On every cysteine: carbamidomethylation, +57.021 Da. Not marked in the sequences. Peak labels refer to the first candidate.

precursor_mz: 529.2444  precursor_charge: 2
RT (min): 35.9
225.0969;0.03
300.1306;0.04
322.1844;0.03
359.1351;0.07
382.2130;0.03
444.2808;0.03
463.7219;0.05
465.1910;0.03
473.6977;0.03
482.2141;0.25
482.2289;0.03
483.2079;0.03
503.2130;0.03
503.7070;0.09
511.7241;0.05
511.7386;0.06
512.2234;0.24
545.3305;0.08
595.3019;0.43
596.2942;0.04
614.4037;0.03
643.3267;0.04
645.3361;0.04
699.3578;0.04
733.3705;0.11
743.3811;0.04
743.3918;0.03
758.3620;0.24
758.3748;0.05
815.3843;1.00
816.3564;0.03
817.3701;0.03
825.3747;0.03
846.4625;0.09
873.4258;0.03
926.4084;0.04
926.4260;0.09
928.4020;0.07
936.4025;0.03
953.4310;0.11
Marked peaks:
- y6, 815.3843
- y4, 595.3019
- y3, 482.2141
- y5, 758.3620
- y7-NH3, 926.4260
- y7-NH3++, 463.7219
- b3, 300.1306
- y2, 322.1844
- b2-H2O, 225.0969
- y3-NH3, 465.1910
Hits:
- NQGYLCFR, 99%
PTMs: only the fixed ones
Elemental formula: C46H68N14O13S
Mass error: -6.5 ppm
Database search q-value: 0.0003

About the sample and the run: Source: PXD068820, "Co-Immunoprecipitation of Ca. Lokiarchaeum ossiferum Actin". The biological source of the sample is Candidatus Lokiarchaeum ossiferum. The peptides come from proteins digested with trypsin. The measurements were made on timsTOF HT.